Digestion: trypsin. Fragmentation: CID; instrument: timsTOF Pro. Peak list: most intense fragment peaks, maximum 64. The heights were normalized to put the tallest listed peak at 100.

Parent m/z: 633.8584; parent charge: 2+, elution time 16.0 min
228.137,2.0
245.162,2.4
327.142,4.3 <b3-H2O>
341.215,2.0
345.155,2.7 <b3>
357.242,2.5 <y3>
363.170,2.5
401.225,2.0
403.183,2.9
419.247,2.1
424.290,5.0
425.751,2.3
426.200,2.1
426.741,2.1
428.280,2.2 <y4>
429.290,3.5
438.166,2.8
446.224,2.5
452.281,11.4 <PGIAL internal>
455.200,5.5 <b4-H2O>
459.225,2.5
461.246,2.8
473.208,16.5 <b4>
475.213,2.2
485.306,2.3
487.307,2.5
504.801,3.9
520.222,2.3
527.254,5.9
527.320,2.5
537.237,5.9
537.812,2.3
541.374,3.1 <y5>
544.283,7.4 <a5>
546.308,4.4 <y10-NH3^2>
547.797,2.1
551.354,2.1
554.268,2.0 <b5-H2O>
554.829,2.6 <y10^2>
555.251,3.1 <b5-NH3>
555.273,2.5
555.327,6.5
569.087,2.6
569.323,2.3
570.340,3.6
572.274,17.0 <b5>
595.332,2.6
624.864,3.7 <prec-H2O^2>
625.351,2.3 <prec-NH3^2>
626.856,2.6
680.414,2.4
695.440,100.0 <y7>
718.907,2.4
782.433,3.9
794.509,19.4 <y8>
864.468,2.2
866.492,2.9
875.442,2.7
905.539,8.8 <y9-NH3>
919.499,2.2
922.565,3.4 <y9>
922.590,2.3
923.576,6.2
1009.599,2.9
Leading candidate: GTWQVPGIALPK - secure
Elemental formula: C60H95N15O15
Calculated mass: 1265.7132 Da
Precursor error: -8.6 ppm
Bonds covered: 7 of 11
Termini: one end was not made by the enzyme
Residues whose order the peaks leave open: G1-T2, P6-G7, L10-K12